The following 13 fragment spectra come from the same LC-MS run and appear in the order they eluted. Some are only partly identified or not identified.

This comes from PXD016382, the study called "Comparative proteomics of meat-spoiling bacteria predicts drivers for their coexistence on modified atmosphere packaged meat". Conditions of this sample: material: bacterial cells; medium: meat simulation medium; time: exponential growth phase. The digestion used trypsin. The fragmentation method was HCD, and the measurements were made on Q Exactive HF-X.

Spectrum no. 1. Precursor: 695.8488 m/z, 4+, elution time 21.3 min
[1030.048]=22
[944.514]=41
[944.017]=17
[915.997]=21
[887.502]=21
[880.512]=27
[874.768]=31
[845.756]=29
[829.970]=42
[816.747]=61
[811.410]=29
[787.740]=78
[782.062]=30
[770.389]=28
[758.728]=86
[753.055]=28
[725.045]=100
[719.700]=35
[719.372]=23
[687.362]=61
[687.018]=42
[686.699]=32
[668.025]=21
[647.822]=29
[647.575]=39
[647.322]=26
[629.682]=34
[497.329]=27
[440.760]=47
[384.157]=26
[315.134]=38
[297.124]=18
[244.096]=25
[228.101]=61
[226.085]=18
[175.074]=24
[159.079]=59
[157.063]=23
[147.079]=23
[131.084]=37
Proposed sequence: ASSSSSTNGNGGN[Deamidated]GGGRPPKEPATNPPRK (75%) / ASSSSSTNGN[Deamidated]GGNGGGRPPKEPATNPPRK (10%)
From protein: Serine protease (CKN69_02795, A0A2R8A4C0) | Position in protein: 53-81 | Species: Carnobacterium divergens
Ion assignments under the best match: y4 = 497.329, y8 = 880.512, y8++ = 440.760, y16++ = 829.970, y18++ = 915.997, y19++ = 944.514, y20+++ = 668.025, y21++ = 1030.048, y22+++ = 725.045, y23+++ = 758.728, y24+++ = 787.740, y25+++ = 816.747, y26+++ = 845.756, y27+++ = 874.768, b2 = 159.079, b3-H2O = 228.101, b4-H2O = 315.134, a2 = 131.084, SS-CO internal = 147.079, SS-H2O internal = 157.063, SS internal = 175.074

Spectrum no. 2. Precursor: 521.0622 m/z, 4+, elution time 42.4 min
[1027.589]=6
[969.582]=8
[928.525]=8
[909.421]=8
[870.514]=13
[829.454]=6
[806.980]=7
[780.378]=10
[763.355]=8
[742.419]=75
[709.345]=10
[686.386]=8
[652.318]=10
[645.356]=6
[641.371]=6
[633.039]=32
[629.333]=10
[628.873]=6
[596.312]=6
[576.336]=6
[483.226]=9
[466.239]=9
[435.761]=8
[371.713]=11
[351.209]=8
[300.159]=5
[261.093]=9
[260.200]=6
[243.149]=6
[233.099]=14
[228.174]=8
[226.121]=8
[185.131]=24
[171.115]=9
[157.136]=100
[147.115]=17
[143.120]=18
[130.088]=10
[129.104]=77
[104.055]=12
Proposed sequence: ALGLNKLN[Deamidated]STVVKPANEAIK (95%)
Bond coverage: 10 of 19 | From protein: Large ribosomal subunit protein uL30 (rpmD, A0A2R7ZU34) | Position in protein: 25-44 | Species: Carnobacterium divergens
Ion assignments: y1 = 147.115, y2 = 260.200, y7 = 742.419, y7++ = 371.713, y8 = 870.514, y8++ = 435.761, y9 = 969.582, y12++ = 628.873, y13++ = 686.386, y15++ = 806.980, y16+++ = 576.336, y18+++ = 633.039, b2 = 185.131, y1-H2O = 129.104, y1-NH3 = 130.088, a2 = 157.136, LG-CO internal = 143.120, LG internal = 171.115, VK internal = 228.174, NK internal = 243.149, PANEA internal = 483.226, PANEAI internal = 596.312

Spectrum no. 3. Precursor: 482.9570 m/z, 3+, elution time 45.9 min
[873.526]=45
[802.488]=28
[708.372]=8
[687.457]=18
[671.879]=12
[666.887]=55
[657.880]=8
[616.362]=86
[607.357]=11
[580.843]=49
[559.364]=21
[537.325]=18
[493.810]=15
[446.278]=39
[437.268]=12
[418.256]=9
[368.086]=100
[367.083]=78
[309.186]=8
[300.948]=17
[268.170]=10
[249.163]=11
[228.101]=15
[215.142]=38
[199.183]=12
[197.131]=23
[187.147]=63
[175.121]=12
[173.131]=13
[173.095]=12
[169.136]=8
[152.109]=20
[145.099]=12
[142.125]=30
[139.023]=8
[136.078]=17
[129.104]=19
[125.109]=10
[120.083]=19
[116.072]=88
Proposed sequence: LTASSIADKIGITR at M+1 (99%)
Bond coverage: 11 of 13 | From protein: Global transcriptional regulator CodY (codY, A0A2R8A0Y0) | Position in protein: 207-220 | Species: Carnobacterium divergens
Ion assignments: y1 = 175.121, y4 = 446.278, y5 = 559.364, y6 = 687.457, y7 = 802.488, y8 = 873.526, y8++ = 437.268, y9++ = 493.810, y10++ = 537.325, y11++ = 580.843, y12++ = 616.362, y13++ = 666.887, b2 = 215.142, y12-H2O++ = 607.357, y13-H2O++ = 657.880, b2-H2O = 197.131, b3-H2O = 268.170, a2 = 187.147, TA-CO internal = 145.099, TA internal = 173.095

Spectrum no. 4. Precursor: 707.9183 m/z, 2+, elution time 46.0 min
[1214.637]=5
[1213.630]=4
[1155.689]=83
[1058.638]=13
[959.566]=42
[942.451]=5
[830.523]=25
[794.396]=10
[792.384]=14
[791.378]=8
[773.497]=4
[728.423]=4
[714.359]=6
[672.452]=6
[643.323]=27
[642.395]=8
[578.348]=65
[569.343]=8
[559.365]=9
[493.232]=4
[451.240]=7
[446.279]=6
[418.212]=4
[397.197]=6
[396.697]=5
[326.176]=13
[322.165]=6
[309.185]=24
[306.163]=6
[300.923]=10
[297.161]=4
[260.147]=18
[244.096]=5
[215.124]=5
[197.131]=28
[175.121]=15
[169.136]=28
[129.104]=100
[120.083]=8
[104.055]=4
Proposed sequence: MKPVEGTILTVAR (99%)
Bond coverage: 10 of 12
Ion assignments: y1 = 175.121, y4 = 446.279, y5 = 559.365, y6 = 672.452, y7 = 773.497, y8 = 830.523, y9 = 959.566, y10 = 1058.638, y11 = 1155.689, y11++ = 578.348, y12++ = 642.395, b2 = 260.147, y11-H2O++ = 569.343, PV-CO internal = 169.136, PV internal = 197.131, PVE internal = 326.176, M immonium = 104.055

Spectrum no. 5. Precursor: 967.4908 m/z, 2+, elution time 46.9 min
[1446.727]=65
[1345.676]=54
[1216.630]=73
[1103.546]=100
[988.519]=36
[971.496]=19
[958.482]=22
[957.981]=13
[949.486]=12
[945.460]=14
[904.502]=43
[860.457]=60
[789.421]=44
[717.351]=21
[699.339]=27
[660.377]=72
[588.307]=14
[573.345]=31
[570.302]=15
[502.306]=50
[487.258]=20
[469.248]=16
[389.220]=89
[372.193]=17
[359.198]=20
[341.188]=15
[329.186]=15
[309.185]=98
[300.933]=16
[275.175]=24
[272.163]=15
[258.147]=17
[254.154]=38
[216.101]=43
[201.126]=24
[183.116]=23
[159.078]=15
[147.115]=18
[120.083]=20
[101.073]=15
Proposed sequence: LSASQTELDQAESALNQK at M+1 (99%)
Bond coverage: 16 of 17
Ion assignments: y1 = 147.115, y2 = 275.175, y3 = 389.220, y4 = 502.306, y5 = 573.345, y6 = 660.377, y7 = 789.421, y8 = 860.457, y9 = 988.519, y10 = 1103.546, y11 = 1216.630, y12 = 1345.676, y13 = 1446.727, b2 = 201.126, b3 = 272.163, b4 = 359.198, b5 = 487.258, b6 = 588.307, b7 = 717.351, b9 = 945.460, y2-NH3 = 258.147, y3-NH3 = 372.193, y9-NH3 = 971.496, b2-H2O = 183.116, b3-H2O = 254.154, b4-H2O = 341.188, b5-H2O = 469.248, b6-H2O = 570.302, b7-H2O = 699.339, p-H2O++ = 957.981, p-NH3++ = 958.482, SA internal = 159.078, SQ internal = 216.101, Q immonium = 101.073

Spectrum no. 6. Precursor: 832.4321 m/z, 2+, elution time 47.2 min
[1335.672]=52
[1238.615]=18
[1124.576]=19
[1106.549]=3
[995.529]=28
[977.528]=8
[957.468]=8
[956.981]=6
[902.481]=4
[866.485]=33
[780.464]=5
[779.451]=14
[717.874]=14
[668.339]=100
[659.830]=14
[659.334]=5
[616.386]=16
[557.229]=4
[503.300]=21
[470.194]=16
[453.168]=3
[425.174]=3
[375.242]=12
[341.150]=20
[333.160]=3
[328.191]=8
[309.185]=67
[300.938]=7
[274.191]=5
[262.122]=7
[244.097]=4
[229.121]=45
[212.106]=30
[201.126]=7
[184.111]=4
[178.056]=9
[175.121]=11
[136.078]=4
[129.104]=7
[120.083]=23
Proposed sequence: IDVPNEESYIQTVR at M+1 (99%)
Bond coverage: 12 of 13 | From protein: DNA-binding response regulator (CKN69_12555, A0A2R8A261) | Position in protein: 207-220 | Species: Carnobacterium divergens
Ion assignments: y1 = 175.121, y2 = 274.191, y3 = 375.242, y4 = 503.300, y5 = 616.386, y6 = 779.451, y7 = 866.485, y8 = 995.529, y9 = 1124.576, y10 = 1238.615, y11 = 1335.672, y11++ = 668.339, y12++ = 717.874, b2 = 229.121, b3 = 328.191, y11-H2O++ = 659.334, y11-NH3++ = 659.830, a2 = 201.126, PN-CO internal = 184.111, PN internal = 212.106, NE internal = 244.097, PNE internal = 341.150, PNEE internal = 470.194, PNEES internal = 557.229, Y immonium = 136.078

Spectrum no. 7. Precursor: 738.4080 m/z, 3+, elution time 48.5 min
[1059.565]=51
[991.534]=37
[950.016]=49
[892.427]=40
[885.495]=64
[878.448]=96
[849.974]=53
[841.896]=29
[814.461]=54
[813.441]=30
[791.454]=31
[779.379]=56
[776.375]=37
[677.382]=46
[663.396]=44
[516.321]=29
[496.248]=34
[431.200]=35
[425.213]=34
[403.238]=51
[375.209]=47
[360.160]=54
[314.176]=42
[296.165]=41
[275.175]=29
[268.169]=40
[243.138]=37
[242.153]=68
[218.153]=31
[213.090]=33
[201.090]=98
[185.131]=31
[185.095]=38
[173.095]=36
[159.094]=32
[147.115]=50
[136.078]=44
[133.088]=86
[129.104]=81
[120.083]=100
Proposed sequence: EAIEAAIQQAKPNDVVM[Oxidation]IAGK at M+1 (90%)
Bond coverage: 8 of 20 | From protein: UDP-N-acetylmuramoyl-L-alanyl-D-glutamate--2,6-diaminopimelate ligase (murE, A0A7Z8CWH6) | Position in protein: 440-460 | Species: Carnobacterium divergens
Ion assignments: y1 = 147.115, y3 = 275.175, y10 = 1059.565, y15++ = 814.461, y16++ = 849.974, y17++ = 885.495, y18++ = 950.016, b2 = 201.090, b3 = 314.176, y1-H2O = 129.104, b3-H2O = 296.165, b4-H2O = 425.213, b5-H2O = 496.248, a2 = 173.095, IAG internal = 242.153

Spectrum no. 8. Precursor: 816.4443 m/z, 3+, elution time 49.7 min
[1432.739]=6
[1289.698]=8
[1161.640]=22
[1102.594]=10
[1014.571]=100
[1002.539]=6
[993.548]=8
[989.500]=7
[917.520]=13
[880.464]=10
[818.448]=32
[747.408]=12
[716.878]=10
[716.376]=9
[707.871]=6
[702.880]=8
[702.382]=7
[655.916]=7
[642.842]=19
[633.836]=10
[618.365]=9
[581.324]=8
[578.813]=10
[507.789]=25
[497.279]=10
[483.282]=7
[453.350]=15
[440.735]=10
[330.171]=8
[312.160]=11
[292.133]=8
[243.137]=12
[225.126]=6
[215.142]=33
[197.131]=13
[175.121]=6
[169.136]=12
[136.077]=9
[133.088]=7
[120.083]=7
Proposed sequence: ELSIKDGHLYQFPVAETQTLR at M+2 (99%)
Bond coverage: 12 of 20 | From protein: Sucrose-6-phosphate hydrolase (CKN69_04530, A0A5F0MG11) | Position in protein: 328-348 | Species: Carnobacterium divergens
Ion assignments: y1 = 175.121, y5 = 618.365, y6 = 747.408, y7 = 818.448, y8 = 917.520, y9 = 1014.571, y9++ = 507.789, y10 = 1161.640, y10++ = 581.324, y11 = 1289.698, b2 = 243.137, b3 = 330.171, b8 = 880.464, b8++ = 440.735, b9 = 993.548, b9++ = 497.279, b10++ = 578.813, b11++ = 642.842, b12++ = 716.376, b2-H2O = 225.126, b3-H2O = 312.160, b11-H2O++ = 633.836, a2 = 215.142, PV-CO internal = 169.136, PV internal = 197.131, YQ internal = 292.133, F immonium = 120.083, Y immonium = 136.077, b12++ M+1 = 716.878

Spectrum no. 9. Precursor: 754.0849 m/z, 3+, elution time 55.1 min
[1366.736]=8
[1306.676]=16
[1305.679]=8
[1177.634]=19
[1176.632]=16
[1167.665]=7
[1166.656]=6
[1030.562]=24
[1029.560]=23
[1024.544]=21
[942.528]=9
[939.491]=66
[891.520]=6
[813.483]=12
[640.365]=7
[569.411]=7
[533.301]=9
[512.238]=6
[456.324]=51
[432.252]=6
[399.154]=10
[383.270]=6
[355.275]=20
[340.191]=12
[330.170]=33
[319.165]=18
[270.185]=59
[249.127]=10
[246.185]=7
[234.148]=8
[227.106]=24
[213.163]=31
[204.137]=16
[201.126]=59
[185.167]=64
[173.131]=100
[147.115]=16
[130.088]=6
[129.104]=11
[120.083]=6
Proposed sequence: VIGLPGDEISYKNDILTIN[Deamidated]GK (90%)
Bond coverage: 9 of 20 | From protein: Signal peptidase I (lepB, A0A2R8A1E7) | Position in protein: 94-114 | Species: Carnobacterium divergens
Ion assignments: y1 = 147.115, y2 = 204.137, y3 = 319.165, y4 = 432.252, y5 = 533.301, y12 = 1366.736, y17++ = 939.491, y19++ = 1024.544, b2 = 213.163, b3 = 270.185, b4 = 383.270, y1-H2O = 129.104, y1-NH3 = 130.088, a2 = 185.167, a4 = 355.275, EIS internal = 330.170, PGDE internal = 399.154

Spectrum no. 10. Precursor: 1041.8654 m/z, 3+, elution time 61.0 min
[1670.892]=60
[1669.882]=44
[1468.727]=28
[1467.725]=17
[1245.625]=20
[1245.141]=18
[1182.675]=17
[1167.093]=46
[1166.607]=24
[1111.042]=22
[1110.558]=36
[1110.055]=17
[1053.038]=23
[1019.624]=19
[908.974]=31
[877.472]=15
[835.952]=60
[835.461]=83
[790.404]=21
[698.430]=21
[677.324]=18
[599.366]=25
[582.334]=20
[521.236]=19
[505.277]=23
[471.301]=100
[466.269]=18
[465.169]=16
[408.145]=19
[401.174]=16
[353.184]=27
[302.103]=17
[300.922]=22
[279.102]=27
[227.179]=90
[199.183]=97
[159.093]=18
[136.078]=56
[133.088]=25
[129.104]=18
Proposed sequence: LLYDEGVLDTWM[Oxidation]PNEFYALHVQPNLK at M+2 (65%) / LLYDEGVLDTWM[Oxidation]PN[Deamidated]EFYALHVQPNLK at M+1 (20%)
From protein: N-acetyldiaminopimelate deacetylase (CKN69_12905, A0A7Z8CWR7) | Position in protein: 137-162 | Species: Carnobacterium divergens
Ion assignments under the best match: y4 = 471.301, y5 = 599.366, y6 = 698.430, y9 = 1019.624, y10 = 1182.675, y14 = 1669.882, y14++ = 835.461, y15++ = 908.974, y18++ = 1110.055, y19++ = 1166.607, b2 = 227.179, b4 = 505.277, b7 = 790.404, y1-H2O = 129.104, y5-NH3 = 582.334, y8-NH3++ = 466.269, a2 = 199.183, YD internal = 279.102, DEG internal = 302.103, DEGV internal = 401.174, YDE internal = 408.145, YDEG internal = 465.169, LYDE internal = 521.236, Y immonium = 136.078, W immonium = 159.093, y18++ M+1 = 1110.558, y14 M+1 = 1670.892

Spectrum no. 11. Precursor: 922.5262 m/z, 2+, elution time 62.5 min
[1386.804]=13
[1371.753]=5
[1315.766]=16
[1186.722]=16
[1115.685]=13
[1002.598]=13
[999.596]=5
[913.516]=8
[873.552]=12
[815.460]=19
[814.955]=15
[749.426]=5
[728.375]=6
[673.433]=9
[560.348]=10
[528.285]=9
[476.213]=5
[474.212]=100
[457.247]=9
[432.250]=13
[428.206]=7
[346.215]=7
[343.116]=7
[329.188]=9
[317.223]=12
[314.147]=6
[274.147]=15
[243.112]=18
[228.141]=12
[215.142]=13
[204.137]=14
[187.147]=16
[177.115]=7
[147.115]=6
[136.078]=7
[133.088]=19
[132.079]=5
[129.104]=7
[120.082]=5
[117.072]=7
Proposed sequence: TLNQAEALESILKDLGK at M+1 (99%)
Bond coverage: 14 of 16 | From protein: Adenylate kinase (adk, A0A2R7ZTX9) | Position in protein: 89-105 | Species: Carnobacterium divergens
Ion assignments: y1 = 147.115, y2 = 204.137, y3 = 317.223, y4 = 432.250, y5 = 560.348, y6 = 673.433, y8 = 873.552, y9 = 1002.598, y10 = 1115.685, y11 = 1186.722, y12 = 1315.766, y13 = 1386.804, y15++ = 814.955, b2 = 215.142, b3 = 329.188, b4 = 457.247, b5 = 528.285, b7 = 728.375, y1-H2O = 129.104, y14-NH3++ = 749.426, a2 = 187.147, p-NH3++ = 913.516, NQ internal = 243.112, y15++ M+1 = 815.460

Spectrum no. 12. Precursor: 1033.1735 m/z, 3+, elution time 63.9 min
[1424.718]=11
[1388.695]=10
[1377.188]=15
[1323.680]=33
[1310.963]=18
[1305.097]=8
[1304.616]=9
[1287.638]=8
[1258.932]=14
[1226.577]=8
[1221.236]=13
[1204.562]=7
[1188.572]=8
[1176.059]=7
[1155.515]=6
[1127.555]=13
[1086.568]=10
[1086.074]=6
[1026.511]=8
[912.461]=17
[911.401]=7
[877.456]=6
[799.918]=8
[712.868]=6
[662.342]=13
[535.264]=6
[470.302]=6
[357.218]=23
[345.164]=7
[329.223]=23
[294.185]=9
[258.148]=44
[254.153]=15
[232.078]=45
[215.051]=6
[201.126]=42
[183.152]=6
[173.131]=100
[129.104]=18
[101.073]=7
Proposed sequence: AC[Carbamidomethyl]IPEESIHSMPFPITVN[Ammonia-loss]DVASAIMAADK (35%)
Ion assignments: y5 = 535.264, y9 = 877.456, y12 = 1188.572, y13 = 1287.638, y14 = 1388.695, y16++ = 799.918, y26++ = 1377.188, b2 = 232.078, b3 = 345.164, y1-H2O = 129.104, y27-H2O++ = 1424.718

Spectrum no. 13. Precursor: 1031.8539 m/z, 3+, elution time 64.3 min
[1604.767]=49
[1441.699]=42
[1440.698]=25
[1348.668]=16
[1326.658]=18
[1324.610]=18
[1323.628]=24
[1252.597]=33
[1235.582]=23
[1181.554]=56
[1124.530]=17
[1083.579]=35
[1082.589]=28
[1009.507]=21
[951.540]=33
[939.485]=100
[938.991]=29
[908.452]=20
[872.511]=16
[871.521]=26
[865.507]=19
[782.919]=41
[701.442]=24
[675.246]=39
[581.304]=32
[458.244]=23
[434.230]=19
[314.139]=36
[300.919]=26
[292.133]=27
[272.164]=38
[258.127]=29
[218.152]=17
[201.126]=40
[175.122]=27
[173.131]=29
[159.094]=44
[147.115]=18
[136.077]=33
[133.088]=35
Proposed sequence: QLAAAM[Oxidation]YNSGIDIIYQAAGDTGNGVFSEAK at M+2 (80%) / QLAAAM[Oxidation]YN[Deamidated]SGIDIIYQAAGDTGNGVFSEAK at M+1 (5%)
Ion assignments under the best match: y1 = 147.115, y2 = 218.152, y4 = 434.230, y5 = 581.304, y9 = 908.452, y10 = 1009.507, y11 = 1124.530, y12 = 1181.554, y13 = 1252.597, y14 = 1323.628, y2-NH3 = 201.126, y13-NH3 = 1235.582, Y immonium = 136.077